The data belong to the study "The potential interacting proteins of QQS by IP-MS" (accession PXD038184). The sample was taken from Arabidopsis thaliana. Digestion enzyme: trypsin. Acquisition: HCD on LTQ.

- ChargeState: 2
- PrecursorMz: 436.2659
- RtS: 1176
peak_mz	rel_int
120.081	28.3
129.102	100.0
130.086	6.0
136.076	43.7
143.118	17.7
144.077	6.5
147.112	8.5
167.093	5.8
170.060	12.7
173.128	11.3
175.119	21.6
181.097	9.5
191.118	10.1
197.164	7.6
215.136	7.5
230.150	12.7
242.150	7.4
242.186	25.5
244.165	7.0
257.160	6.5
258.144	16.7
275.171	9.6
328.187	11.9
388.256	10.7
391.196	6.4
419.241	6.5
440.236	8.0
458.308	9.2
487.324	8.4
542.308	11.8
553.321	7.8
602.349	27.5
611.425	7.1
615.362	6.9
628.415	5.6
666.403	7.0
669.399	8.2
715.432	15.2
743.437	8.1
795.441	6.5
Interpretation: (+57.02)-VLDVLQK
How sure: probable
Modifications: carbamidomethylation on the N-terminus; Chemical formula: C39H70N10O12; Precursor mass error: -0.3 ppm; Backbone bonds with an ion: 6 of 6; Neutral mass: 870.517 Da; Residues the ladder does not order: none
Explained peaks:
ion	m/z
a1+	129.10
y5+	602.35
a2+	242.19
y2-NH3+	258.14
y6+	715.43
int LDV	328.19
y3+	388.26
y2+	275.17
y1+	147.11
y4+	487.32
int LQ	242.15
y4++	244.17
y2-H2O+	257.16
y1-NH3+	130.09